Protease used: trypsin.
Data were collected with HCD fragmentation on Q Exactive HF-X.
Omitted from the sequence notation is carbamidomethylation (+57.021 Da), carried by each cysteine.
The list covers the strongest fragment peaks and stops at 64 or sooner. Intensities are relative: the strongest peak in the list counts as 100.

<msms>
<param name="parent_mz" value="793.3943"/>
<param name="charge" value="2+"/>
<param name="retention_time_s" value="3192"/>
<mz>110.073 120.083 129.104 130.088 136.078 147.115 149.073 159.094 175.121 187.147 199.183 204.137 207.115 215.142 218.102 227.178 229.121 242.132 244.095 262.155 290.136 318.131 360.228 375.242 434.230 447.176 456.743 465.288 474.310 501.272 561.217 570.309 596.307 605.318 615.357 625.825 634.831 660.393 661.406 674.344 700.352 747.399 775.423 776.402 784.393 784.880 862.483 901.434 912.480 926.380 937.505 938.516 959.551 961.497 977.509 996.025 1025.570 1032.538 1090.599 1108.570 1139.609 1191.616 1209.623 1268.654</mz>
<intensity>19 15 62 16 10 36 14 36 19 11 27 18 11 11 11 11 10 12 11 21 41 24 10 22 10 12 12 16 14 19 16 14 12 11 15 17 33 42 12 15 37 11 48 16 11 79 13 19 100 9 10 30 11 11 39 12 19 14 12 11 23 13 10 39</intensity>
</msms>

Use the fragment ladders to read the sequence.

The neutral mass calculated from the precursor m/z 793.3943 and charge 2+ is 1584.774 Da.

The y ions, taken from the C-terminus, build up from water plus a proton (19.018):
y1 175.121: +156.103 = R
y2 262.155: +87.034 = S
y3 375.242: +113.087 = L/I
y4 474.310: +99.068 = V
y5 660.393: +186.083 = W
y6 775.423: +115.030 = D
y7 912.480: +137.057 = H
y8 1025.570: +113.090 = L/I
y9 1139.609: +114.039 = N
y10 1268.654: +129.045 = E
MH+ minus the last y ion: 317.13 = a gap (could be M + W, in either order)

With a proton (1.007) as the starting point, the b ladder from the N-terminus reads:
b2 318.131: +317.124 = a gap (could be M + W, in either order)
b3 447.176: +129.045 = E
b4 561.217: +114.041 = N

Putting the steps together: [317.124]ENLHDWVLSR. This is not a full sequence. Each L may be isoleucine.

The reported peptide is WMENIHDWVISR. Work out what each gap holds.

- WM: calculated 317.120, observed 317.124
Total: 1584.751 Da calculated, 1584.774 Da from the precursor.

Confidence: very high, 99%
Labelled peaks:
- imm. H, 110.073
- imm. W, 159.094
- y1, 175.121
- internal-EN, 244.095
- y2, 262.155
- a2, 290.136
- b2, 318.131
- y3, 375.242
- b3, 447.176
- y7²⁺, 456.743
- y4, 474.310
- b4, 561.217
- y9²⁺, 570.309
- y10-H2O²⁺, 625.825
- y10²⁺, 634.831
- y5, 660.393
- y11²⁺, 700.352
- y6, 775.423
- parent-H2O²⁺, 784.393
- parent-NH3²⁺, 784.880
- y7, 912.480
- y8, 1025.570
- y9, 1139.609
- y10, 1268.654